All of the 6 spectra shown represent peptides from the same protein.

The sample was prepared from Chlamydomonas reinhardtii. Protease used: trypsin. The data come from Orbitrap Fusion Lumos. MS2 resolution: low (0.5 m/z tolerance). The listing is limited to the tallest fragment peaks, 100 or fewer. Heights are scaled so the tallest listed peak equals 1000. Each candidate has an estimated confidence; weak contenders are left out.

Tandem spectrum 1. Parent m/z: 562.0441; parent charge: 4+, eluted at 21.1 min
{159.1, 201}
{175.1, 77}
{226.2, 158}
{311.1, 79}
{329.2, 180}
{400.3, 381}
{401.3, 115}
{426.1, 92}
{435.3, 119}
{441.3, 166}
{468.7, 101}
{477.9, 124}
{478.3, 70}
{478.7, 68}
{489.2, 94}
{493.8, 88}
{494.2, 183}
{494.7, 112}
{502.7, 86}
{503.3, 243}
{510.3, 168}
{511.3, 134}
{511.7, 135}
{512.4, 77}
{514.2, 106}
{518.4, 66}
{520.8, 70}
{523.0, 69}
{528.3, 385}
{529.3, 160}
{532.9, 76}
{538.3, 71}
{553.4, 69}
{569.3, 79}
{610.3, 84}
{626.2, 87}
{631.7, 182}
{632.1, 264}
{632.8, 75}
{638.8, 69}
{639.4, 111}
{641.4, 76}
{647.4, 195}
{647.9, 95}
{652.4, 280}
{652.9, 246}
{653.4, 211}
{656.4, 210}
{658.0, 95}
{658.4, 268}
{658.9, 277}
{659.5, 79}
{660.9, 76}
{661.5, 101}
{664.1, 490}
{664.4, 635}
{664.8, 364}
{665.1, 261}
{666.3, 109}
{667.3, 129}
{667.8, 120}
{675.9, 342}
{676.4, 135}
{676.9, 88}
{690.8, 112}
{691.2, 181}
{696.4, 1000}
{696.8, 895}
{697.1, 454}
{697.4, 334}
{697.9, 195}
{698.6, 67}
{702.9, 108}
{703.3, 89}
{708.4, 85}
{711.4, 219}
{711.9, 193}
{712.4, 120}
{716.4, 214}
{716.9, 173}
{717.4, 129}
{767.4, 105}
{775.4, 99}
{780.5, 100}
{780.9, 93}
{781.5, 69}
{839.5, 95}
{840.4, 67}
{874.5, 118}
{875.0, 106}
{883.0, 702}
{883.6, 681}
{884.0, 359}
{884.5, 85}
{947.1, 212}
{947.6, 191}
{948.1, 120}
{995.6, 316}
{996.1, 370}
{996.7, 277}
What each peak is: {"b_2": 159.1, "y_1": 175.1, "y_3": 329.2, "y_4": 400.3, "y_4 13C": 401.3, "y_9++": 520.8, "y_5": 528.3, "y_5 13C": 529.3, "y_11++": 647.4, "y_6": 656.4, "y_18+++": 664.4, "y_12++": 675.9, "b_7": 696.4, "y_19+++": 696.8, "y_13++": 711.4, "y_14++": 775.4, "y_15++": 839.5, "y_16++": 883.0, "y_17++": 947.1, "y_18++": 995.6}
Proposed sequence: SAPPKSQQAGPRQQQQQAGPR
Confidence in the match: 0.99
Other candidates: nothing close

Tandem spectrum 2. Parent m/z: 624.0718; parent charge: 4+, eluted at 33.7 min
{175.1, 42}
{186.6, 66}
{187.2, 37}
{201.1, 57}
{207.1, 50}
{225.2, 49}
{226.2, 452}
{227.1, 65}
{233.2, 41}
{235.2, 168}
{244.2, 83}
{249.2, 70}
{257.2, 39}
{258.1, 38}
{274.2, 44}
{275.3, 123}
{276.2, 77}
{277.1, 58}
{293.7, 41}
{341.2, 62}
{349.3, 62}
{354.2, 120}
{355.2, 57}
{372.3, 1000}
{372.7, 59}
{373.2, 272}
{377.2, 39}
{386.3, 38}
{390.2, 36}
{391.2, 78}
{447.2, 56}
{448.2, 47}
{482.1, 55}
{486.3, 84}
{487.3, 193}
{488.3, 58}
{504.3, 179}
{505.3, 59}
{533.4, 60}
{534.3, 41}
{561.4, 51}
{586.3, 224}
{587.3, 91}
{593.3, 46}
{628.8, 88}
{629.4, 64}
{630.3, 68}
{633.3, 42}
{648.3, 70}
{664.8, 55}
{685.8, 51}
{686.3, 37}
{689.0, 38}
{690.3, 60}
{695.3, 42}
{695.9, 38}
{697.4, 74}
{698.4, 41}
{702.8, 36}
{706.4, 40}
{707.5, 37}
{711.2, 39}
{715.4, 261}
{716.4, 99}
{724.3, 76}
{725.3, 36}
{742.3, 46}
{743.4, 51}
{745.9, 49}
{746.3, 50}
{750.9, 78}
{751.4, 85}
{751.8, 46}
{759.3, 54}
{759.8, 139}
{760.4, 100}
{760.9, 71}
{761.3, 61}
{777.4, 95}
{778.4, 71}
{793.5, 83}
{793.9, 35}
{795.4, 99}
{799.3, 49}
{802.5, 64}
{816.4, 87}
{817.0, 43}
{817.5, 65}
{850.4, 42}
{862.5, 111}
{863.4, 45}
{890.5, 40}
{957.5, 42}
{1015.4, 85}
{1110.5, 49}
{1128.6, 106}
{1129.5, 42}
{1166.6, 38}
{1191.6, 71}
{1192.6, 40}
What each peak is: {"a_2": 235.2, "y_2-H2O": 257.2, "y_2": 275.3, "y_3-H2O": 354.2, "y_3": 372.3, "b_3": 391.2, "b_4-H2O": 486.3, "y_4": 487.3, "b_4": 504.3, "b_4 13C": 505.3, "b_5": 561.4, "y_5": 586.3, "y_5 13C": 587.3, "b_6-H2O": 630.3, "b_6": 648.3, "y_11++": 664.8, "y_6-H2O": 697.4, "y_6": 715.4, "y_6 13C": 716.4, "b_13++": 759.8, "b_7-H2O": 777.4, "y_13++ or y_20+++": 793.5, "b_7": 795.4, "b_14++": 816.4, "y_7": 862.5, "y_7 13C": 863.4, "y_8-H2O": 957.5, "y_10": 1191.6, "y_10 13C": 1192.6}
Proposed sequence: DFKLGSFLEQHSELFEVDPKK
Confidence in the match: 0.99
Other candidates: nothing close

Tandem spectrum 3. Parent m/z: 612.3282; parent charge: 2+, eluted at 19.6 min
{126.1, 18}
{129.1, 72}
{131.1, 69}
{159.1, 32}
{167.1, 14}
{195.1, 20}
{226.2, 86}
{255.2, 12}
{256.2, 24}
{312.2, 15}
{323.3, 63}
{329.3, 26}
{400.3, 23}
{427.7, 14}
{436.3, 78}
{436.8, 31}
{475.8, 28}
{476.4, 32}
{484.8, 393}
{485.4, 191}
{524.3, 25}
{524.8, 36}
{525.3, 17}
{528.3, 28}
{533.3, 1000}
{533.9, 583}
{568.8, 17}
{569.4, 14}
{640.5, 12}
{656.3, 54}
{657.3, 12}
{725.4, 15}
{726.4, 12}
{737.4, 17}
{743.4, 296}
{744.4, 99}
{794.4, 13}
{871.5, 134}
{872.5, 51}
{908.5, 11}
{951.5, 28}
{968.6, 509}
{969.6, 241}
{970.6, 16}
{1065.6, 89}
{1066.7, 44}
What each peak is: {"a_2": 131.1, "b_2": 159.1, "b_3": 256.2, "y_3": 329.3, "y_4": 400.3, "y_8++": 436.3, "y_9-H2O++": 475.8, "y_9++": 484.8, "y_5": 528.3, "y_10++": 533.3, "y_6": 656.3, "y_6 13C": 657.3, "y_7-H2O": 725.4, "y_7": 743.4, "y_7 13C": 744.4, "y_8": 871.5, "y_8 13C": 872.5, "y_9-NH3": 951.5, "y_9": 968.6, "y_9 13C": 969.6, "y_10": 1065.6, "y_10 13C": 1066.7}
Proposed sequence: SAPPKSQQAGPR
Confidence in the match: 0.99
Other candidates: nothing close

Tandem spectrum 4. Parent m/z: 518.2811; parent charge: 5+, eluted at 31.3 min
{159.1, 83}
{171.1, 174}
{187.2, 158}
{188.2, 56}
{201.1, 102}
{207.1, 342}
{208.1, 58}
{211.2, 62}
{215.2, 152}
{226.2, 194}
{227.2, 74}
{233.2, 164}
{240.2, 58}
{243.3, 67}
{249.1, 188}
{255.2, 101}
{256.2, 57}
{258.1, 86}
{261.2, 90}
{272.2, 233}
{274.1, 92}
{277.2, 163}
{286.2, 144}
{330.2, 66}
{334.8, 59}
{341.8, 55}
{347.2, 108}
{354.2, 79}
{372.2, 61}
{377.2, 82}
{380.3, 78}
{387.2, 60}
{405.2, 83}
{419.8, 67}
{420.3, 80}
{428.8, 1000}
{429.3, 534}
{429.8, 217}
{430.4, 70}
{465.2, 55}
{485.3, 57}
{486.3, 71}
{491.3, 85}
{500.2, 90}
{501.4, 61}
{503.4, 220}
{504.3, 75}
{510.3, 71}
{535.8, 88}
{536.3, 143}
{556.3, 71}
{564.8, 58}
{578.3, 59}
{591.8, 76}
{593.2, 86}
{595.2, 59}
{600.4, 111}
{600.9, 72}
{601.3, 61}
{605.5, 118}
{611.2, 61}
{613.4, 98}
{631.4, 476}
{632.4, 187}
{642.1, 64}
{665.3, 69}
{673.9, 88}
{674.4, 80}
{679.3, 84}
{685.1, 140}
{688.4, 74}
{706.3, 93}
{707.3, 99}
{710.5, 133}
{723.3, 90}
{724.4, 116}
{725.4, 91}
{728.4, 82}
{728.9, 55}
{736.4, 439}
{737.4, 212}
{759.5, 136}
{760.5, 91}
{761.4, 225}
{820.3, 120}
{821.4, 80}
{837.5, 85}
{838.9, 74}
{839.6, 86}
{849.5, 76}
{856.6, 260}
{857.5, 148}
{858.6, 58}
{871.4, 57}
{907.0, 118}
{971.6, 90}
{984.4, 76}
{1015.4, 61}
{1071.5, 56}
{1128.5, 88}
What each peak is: {"b_2": 171.1, "b_3-H2O": 240.2, "b_3": 258.1, "y_3-NH3": 330.2, "y_3": 347.2, "y_7++": 380.3, "b_4-H2O": 387.2, "b_4": 405.2, "y_8++": 428.8, "y_5-H2O": 485.3, "b_5-H2O or b_9++": 500.2, "y_5": 503.4, "y_5 13C": 504.3, "y_10++": 535.8, "b_10++": 564.8, "y_11++": 600.4, "y_6-H2O": 613.4, "y_6": 631.4, "y_6 13C": 632.4, "y_12++": 673.9, "y_7": 759.5, "y_8-NH3": 839.6, "y_8": 856.6, "y_8 13C": 857.5, "y_16++": 907.0, "y_9": 971.6, "b_19++": 1071.5, "b_10": 1128.5}
Proposed sequence: LGSFLEQHSELFEVDPKKGVSLK
Confidence in the match: 0.99
Other candidates: nothing close

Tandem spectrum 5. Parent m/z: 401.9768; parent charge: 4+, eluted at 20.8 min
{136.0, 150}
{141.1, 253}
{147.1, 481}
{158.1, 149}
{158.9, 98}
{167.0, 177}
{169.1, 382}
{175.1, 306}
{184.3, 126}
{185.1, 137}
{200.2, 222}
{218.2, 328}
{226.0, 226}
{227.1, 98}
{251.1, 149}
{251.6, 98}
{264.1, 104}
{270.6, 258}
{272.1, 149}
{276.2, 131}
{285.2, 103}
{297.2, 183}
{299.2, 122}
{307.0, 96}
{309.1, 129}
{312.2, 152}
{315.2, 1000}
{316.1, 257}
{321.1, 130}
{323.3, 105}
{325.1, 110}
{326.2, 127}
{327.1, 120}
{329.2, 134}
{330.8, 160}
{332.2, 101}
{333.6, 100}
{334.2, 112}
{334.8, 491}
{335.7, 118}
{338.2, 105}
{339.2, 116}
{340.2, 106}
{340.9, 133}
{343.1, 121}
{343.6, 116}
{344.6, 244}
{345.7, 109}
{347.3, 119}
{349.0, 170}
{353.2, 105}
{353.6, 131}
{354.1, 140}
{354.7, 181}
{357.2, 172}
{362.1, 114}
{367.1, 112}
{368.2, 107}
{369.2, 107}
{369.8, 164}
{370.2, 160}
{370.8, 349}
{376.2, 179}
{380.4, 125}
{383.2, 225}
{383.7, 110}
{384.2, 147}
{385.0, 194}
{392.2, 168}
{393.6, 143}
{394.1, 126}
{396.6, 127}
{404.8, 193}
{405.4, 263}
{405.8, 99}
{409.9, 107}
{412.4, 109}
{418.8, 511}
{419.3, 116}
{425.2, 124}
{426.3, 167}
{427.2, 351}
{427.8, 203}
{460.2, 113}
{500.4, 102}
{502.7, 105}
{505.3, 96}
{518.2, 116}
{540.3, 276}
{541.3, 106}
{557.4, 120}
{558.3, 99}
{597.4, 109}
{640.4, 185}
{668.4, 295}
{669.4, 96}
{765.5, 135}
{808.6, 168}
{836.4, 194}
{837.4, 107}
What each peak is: {"y_1": 147.1, "y_2": 218.2, "y_3-H2O": 297.2, "y_3": 315.2, "b_7++": 334.8, "b_8++": 383.2, "b_9++": 418.8, "y_4-NH3": 426.3, "b_5": 500.4, "y_5": 540.3, "y_5 13C": 541.3, "b_6": 597.4, "b_7": 668.4, "b_7 13C": 669.4, "b_9": 836.4, "b_9 13C": 837.4}
Proposed sequence: AGSKRPAPAQTPQPAK
Confidence in the match: 0.99
Other candidates: nothing close

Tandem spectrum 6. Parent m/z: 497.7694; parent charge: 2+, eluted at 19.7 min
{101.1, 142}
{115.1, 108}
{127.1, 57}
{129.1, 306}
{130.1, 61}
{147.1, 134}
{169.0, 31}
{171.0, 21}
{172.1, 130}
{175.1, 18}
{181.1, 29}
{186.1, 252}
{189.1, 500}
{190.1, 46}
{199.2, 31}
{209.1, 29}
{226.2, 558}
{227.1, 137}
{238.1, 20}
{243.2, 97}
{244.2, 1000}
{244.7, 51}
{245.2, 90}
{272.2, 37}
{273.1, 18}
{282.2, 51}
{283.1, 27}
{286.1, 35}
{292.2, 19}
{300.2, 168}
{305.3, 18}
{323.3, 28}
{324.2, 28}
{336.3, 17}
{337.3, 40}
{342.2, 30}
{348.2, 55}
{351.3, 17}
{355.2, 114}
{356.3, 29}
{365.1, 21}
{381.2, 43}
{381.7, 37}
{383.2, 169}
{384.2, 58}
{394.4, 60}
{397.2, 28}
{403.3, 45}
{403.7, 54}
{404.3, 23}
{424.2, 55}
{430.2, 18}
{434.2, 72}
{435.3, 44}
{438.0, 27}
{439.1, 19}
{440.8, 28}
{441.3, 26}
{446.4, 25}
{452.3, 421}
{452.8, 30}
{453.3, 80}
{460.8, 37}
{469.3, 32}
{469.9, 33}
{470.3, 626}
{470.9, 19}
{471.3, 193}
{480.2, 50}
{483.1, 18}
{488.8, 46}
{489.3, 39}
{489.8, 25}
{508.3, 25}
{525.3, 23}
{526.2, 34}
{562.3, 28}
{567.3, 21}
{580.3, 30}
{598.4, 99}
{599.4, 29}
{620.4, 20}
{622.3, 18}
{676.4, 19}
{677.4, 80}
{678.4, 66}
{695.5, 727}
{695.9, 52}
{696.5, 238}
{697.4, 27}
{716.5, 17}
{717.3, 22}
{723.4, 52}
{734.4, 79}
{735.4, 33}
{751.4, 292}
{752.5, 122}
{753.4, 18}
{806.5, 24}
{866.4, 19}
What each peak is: {"b_2": 115.1, "y_1-H2O": 129.1, "y_1": 147.1, "b_3": 172.1, "y_2-H2O": 226.2, "y_2": 244.2, "a_4": 272.2, "b_4-H2O": 282.2, "b_4": 300.2, "y_3-H2O": 355.2, "b_5": 397.2, "y_4-H2O": 452.3, "y_4": 470.3, "b_6-NH3": 508.3, "b_6": 525.3, "y_5": 598.4, "y_5 13C": 599.4, "y_6-H2O": 677.4, "y_6": 695.5, "a_8": 723.4, "b_8-NH3": 734.4, "b_8-NH3 13C": 735.4, "b_8": 751.4, "b_8 13C": 752.5, "y_7-NH3": 806.5}
Proposed sequence: GGGQPKPEPK
Confidence in the match: 0.99
Other candidates: nothing close

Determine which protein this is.
Nucleoplasmin-like domain-containing protein (CHLRE_12g551050v5, A0A2K3D658).

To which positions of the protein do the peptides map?
AGSKRPAPAQTPQPAK (238-253), GGGQPKPEPK (257-266), SAPPKSQQAGPR (267-278), SAPPKSQQAGPRQQQQQAGPR (267-287), DFKLGSFLEQHSELFEVDPKK (350-370), LGSFLEQHSELFEVDPKKGVSLK (353-375).

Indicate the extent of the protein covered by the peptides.
That is 73 of 382 residues, so 19%.